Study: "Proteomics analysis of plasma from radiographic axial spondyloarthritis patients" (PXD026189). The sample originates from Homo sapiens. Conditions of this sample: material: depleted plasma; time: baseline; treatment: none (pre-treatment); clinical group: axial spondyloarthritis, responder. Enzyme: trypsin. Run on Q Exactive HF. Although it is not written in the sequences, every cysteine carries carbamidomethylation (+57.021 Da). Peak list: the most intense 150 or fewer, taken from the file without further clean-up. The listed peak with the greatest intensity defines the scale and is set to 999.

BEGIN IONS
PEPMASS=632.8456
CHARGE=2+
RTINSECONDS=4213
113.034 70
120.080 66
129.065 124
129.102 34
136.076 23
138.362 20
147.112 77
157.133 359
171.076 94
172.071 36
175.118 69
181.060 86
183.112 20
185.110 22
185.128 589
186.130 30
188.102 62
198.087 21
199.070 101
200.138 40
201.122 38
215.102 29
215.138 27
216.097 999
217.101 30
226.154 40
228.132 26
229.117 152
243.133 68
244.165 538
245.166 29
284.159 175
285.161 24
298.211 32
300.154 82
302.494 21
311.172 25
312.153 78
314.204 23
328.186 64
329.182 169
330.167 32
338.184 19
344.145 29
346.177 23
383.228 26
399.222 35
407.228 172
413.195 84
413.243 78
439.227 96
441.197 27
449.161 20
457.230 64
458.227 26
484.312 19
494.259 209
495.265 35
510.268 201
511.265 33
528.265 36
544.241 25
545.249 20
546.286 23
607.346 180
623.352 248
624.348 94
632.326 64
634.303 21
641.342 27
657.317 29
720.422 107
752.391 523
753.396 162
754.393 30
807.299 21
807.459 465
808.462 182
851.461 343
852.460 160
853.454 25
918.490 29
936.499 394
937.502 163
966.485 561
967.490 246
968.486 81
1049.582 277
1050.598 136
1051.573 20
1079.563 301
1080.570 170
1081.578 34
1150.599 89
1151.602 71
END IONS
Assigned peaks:
129.102,y(1)-H2O
136.076,imm Y
147.112,y(1)
183.112,SI-H2O internal
188.102,a(2)
198.087,b(2)-H2O
199.070,b(2)-NH3
200.138,NL-CO internal
201.122,SI internal
215.138,LE-CO internal
216.097,b(2)
217.101,b(2) 13C
226.154,y(2)-H2O
228.132,NL internal
243.133,LE internal
244.165,y(2)
245.166,y(2) 13C
311.172,b(3)-H2O
312.153,b(3)-NH3
314.204,SIL internal
329.182,b(3)
330.167,LES internal
407.228,y(3)
441.197,b(4)-NH3
458.227,b(4)
494.259,y(4)
495.265,y(4) 13C
607.346,y(5)
720.422,y(6)
807.459,y(7)
808.462,y(7) 13C
918.490,y(8)-H2O
936.499,y(8)
937.502,y(8) 13C
1049.582,y(9)
Assignment: TNLESILSYPK, probability 0.99
Modifications: none
Precursor mass error: +4.4 ppm
Share of listed intensity explained: 43%
Species: Homo sapiens
Observed mass: 1263.677 Da